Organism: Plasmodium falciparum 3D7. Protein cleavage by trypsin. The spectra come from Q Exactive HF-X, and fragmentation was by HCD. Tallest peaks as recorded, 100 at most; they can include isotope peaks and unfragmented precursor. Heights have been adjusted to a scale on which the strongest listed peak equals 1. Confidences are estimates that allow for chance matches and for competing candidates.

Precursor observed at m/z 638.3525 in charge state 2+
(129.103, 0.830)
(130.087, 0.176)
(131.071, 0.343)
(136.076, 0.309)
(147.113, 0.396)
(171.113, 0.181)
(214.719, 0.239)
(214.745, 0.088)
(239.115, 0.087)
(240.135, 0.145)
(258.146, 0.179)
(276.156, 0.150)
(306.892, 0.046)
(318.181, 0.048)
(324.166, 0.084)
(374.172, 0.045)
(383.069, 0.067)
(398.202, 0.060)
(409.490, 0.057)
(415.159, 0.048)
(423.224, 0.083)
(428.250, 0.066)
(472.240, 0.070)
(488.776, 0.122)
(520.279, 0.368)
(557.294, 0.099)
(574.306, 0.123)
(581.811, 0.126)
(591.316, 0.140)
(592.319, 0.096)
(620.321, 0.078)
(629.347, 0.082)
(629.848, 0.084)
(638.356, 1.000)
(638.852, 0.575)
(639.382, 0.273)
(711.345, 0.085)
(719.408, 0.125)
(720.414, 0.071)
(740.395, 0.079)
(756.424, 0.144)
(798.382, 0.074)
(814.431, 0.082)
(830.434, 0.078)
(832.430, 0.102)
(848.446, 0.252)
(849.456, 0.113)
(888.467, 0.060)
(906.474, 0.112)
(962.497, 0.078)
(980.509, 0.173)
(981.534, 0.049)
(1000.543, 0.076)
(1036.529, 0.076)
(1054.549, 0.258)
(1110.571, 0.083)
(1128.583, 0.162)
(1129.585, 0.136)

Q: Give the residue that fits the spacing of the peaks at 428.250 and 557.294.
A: Measured gap 129.044 versus residue mass 129.043: a match to glutamate (E).

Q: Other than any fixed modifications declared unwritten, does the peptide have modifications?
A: No modification to report.

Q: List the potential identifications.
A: LGEKEKAPFEK (confident)

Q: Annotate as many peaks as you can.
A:
- y1-H2O, 129.103
- y1-NH3, 130.087
- y1, 147.113
- b2, 171.113
- y2-H2O, 258.146
- y2, 276.156
- internal-PFE, 374.172
- y3, 423.224
- b4, 428.250
- y8(2+), 488.776
- y4, 520.279
- b5, 557.294
- y10(2+), 581.811
- y5, 591.316
- y5 iso1, 592.319
- p-H2O(2+), 629.347
- p-H2O(2+) iso1, 629.848
- y6, 719.408
- y6 iso1, 720.414
- b7, 756.424
- y7-H2O, 830.434
- y7, 848.446
- y7 iso1, 849.456
- b9, 1000.543